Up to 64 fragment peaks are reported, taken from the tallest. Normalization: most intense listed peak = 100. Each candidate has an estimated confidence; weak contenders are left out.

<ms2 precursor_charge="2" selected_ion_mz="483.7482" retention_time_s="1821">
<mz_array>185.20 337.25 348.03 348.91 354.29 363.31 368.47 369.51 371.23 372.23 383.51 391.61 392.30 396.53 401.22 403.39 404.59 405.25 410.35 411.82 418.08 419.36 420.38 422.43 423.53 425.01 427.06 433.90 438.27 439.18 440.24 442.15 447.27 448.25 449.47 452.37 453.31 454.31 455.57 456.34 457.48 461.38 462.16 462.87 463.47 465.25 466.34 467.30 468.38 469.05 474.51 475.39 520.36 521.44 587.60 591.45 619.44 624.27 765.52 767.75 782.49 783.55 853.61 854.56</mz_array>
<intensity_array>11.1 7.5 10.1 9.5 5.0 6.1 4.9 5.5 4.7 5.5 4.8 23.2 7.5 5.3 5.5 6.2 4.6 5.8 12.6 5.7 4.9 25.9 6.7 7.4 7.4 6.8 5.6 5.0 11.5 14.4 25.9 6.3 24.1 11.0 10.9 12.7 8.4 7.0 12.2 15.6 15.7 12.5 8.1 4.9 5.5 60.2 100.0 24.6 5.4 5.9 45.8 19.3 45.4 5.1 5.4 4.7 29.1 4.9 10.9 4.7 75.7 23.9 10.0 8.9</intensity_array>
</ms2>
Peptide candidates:
1) IAYVTEDR [likely, 80%]
2) LAYVTEDR [unlikely, 15%]
Mass alone cannot separate the I and L versions.
Measured neutral mass: 965.482 Da
Annotated peaks, assuming the first: 782.49: y6, 474.51: precursor-H2O²⁺, 520.36: y4, 619.44: y5, 419.36: y3, 447.27: b4, 783.55: y6 isotope, 185.20: b2, 853.61: y7, 420.38: y3 isotope, 401.22: y3-H2O, 521.44: y4 isotope

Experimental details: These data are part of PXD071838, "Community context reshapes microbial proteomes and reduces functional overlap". Digest: trypsin. Tandem mass spectra were obtained by CID. Fragment masses are of low resolution, good to about 0.5 m/z.